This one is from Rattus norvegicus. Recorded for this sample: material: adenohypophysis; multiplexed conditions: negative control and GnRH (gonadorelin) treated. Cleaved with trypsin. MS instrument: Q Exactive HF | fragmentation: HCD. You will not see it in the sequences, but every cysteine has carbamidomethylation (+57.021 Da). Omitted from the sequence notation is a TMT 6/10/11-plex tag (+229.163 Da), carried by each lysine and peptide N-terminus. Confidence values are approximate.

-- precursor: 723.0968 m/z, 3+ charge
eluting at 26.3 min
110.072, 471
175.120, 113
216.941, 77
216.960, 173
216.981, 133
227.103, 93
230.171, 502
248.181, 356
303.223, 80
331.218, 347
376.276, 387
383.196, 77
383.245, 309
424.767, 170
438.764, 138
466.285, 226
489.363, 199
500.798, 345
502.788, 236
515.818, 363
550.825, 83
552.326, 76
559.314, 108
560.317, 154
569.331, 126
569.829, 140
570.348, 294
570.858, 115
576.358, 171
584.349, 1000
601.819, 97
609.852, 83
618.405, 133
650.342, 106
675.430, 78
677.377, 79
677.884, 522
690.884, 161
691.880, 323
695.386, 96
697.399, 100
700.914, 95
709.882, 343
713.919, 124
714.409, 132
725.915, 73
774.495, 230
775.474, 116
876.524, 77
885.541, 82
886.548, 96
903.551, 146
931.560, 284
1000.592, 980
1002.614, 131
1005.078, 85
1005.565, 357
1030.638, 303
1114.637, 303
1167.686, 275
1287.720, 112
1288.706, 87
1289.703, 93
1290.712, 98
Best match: KSGAEVHPEGVELK
Estimated confidence: almost certain, 99%
Modified residues: only the fixed ones | Elemental formula: C88[13C]12H166N21[15N]3O28 | Precursor mass error: +3.2 ppm | Share of listed intensity explained: 50% | Bonds covered: 9 of 13 | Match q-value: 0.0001 | Measured neutral mass: 2166.269 Da
Fragment matches: immonium H at 110.072 | internal PE at 227.103 | cleaved tag at 230.171 | y1 at 376.276 | internal PEGV at 383.196 | b5++ at 466.285 | y2 at 489.363 | y7++ at 500.798 | b6++ at 515.818 | y8-H2O++ at 560.317 | y8++ at 569.331 | y8++ isotope at 569.829 | b7++ at 584.349 | y9-H2O++ at 609.852 | y3 at 618.405 | b9++ at 697.399 | b10++ at 725.915 | y5 at 774.495 | y6-H2O at 885.541 | y6 at 903.551 | b5 at 931.560 | y7 at 1000.592 | b6 at 1030.638 | b7 at 1167.686